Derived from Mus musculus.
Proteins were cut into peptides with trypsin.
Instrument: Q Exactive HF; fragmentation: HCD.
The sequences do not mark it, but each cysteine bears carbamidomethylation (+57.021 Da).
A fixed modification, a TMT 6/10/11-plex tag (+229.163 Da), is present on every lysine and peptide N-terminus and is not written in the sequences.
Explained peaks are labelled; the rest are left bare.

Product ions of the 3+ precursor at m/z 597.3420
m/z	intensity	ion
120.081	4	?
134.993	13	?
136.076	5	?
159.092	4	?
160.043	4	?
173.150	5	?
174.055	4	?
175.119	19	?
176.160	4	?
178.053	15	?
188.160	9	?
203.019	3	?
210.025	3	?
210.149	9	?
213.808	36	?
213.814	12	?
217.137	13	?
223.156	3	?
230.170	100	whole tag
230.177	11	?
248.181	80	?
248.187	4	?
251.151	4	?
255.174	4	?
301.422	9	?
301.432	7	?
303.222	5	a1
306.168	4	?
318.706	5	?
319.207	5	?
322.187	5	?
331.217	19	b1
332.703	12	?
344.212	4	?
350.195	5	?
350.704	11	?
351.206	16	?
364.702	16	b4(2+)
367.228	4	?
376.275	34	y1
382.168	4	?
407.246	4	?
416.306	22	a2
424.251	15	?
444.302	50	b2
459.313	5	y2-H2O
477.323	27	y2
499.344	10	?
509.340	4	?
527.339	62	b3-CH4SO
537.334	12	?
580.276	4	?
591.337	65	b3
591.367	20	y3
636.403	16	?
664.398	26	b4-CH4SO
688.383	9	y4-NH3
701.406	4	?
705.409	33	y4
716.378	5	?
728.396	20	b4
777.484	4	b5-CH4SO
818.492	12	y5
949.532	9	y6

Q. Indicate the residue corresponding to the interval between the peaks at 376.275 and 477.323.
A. gap=101.048; residue=threonine (T); residue mass=101.048

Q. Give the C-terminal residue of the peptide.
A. K = lysine.

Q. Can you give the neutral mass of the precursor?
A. The value is 1789.004 Da, the product of (m/z − 1.00728) and 3.

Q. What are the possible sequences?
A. TIM[Oxidation]HLMINNTK (secure, 99%)

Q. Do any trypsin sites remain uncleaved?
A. No site was missed.

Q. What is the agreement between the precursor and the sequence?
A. +2.6 ppm, based on a calculated m/z of 597.3405.

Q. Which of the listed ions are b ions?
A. b1, b2, b3 and b4.